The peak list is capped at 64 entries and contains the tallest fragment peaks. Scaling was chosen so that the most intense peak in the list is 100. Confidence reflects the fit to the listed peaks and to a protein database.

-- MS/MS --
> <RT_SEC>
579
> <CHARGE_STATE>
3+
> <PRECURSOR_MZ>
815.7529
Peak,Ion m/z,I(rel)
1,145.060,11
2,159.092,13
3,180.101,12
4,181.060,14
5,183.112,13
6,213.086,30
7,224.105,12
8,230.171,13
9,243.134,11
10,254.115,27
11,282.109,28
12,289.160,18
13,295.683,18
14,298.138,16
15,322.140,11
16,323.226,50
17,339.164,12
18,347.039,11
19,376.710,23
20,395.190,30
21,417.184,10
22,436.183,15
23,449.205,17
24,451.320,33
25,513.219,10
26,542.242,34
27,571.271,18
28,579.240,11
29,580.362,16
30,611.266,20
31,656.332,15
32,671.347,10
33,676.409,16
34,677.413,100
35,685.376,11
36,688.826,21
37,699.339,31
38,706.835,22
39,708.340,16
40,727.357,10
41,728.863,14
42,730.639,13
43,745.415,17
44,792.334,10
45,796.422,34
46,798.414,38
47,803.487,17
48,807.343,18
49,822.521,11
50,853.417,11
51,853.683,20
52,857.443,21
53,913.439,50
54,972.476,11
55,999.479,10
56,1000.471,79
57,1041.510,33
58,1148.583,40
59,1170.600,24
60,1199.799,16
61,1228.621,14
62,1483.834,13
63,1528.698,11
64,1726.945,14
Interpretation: (+304.21)-C(+57.02)FSVDSPDSLENIPEK(+304.21)
Est. probability: 0.90
Not ruled out: none close
Modified residues: a TMTpro tag on the N-terminus, carbamidomethylation on C1 and a TMTpro tag on K16
Chemical formula: C94[13C]14H171N21[15N]4O36S
Calculated mass: 2444.2390 Da
Share of listed intensity explained: 31%
Protein match: Rho-related GTP-binding protein RhoB (RHOB, P62745)
Measured neutral mass: 2444.237 Da
Peptide ends: one end was not made by the enzyme
Interpreted peaks: 449.205 int FSVD, 451.320 y1, 542.242 int PDSLE, 580.362 y2, 671.347 a3, 677.413 y3, 699.339 b3, 798.414 b4, 913.439 b5, 972.476 a6, 1000.471 b6

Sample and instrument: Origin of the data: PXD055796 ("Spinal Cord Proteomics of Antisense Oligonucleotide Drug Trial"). The sample material stems from Homo sapiens. Cleaved with trypsin. Recorded with HCD fragmentation (instrument: Orbitrap Astral).